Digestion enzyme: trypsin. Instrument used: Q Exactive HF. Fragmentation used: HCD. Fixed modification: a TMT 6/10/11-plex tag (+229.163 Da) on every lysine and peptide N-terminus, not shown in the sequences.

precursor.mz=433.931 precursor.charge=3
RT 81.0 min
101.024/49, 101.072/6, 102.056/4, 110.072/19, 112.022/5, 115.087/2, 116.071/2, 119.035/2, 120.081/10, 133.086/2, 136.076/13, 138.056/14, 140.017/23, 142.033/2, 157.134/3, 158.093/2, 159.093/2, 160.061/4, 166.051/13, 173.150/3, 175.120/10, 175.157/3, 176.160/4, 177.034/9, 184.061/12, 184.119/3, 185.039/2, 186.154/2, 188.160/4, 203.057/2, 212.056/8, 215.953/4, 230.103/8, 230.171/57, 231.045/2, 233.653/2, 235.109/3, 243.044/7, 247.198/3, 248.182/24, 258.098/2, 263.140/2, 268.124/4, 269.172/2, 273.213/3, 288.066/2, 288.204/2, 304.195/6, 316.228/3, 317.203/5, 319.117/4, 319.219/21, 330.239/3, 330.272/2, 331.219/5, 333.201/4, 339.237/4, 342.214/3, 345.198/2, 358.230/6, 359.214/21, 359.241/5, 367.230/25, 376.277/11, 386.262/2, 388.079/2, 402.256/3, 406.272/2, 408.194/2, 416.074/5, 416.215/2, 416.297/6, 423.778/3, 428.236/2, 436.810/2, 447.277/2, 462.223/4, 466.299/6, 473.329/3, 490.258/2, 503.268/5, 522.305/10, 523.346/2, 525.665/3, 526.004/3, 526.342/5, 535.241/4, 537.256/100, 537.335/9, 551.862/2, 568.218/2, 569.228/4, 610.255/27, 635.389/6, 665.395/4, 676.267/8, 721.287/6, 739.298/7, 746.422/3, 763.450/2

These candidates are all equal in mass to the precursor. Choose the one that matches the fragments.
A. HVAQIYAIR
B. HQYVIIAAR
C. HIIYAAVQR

Candidate A, HVAQIYAIR.

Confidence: near certain, 99%
Identified fragments:
101.072  imm(Q)
110.072  imm(H)
136.076  imm(Y)
158.093  y1-NH3
175.120  y1
184.119  b1++
230.171  tag ion
233.653  b2++
269.172  b3++
288.204  y2
333.201  b4++
339.237  a1
342.214  y3-NH3
359.241  y3
367.230  b1
466.299  b2
522.305  y4
537.335  b3
635.389  y5
665.395  b4
746.422  y6-NH3
763.450  y6